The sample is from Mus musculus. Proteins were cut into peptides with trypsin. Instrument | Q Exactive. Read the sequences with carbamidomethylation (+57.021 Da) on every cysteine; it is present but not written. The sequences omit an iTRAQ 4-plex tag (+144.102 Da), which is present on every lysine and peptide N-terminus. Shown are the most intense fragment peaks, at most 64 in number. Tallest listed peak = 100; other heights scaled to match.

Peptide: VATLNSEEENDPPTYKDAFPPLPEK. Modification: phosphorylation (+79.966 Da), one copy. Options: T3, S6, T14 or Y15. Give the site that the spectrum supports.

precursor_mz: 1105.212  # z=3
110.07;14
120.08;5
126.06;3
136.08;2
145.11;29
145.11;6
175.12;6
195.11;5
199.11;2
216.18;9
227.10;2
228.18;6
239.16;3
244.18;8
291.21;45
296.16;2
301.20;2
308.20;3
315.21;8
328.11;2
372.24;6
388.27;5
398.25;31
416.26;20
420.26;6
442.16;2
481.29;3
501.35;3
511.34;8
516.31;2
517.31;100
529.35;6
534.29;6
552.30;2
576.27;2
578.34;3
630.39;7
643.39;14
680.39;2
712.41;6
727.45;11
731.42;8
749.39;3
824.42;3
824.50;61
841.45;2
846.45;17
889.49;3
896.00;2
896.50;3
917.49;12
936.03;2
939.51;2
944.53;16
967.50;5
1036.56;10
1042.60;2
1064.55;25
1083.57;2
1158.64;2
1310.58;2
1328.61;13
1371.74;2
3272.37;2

Answer: S6 (VATLNS(+79.97)EEENDPPTYKDAFPPLPEK). It is S6, and not T3, that fits b3+ at 416.26, b4+ at 529.35 and b5+ at 643.39. A modification at S6 accounts for y13++ at 896.00 and y14++ at 944.53, whereas one at T14 does not. For y13++ at 896.00 and y14++ at 944.53, S6 gives a match and placement on Y15 gives none.

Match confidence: very high, 99%
Interpreted peaks:
imm(F)	120.08
imm(Y)	136.08
cleaved tag	145.11
int(PP)	195.11
int(PT)	199.11
a1+	216.18
int(PE)	227.10
b1+	244.18
y1+	291.21
int(PPT)	296.16
int(PPL)	308.20
b2+	315.21
a3+	388.27
b3-H2O+	398.25
b3+	416.26
y2+	420.26
a4+	501.35
b4-H2O+	511.34
y3+	517.31
b4+	529.35
int(PPLPE)	534.29
y4+	630.39
b5+	643.39
b6-H3PO4+	712.41
y5+	727.45
int(PPTYK)	731.42
int(PTYKD)	749.39
y6+	824.50
b7-H3PO4+	841.45
int(PPTYKD)	846.45
y13++	896.00
y13++ isotope	896.50
y14++	944.53
y8+	1042.60
b11-H3PO4+	1328.61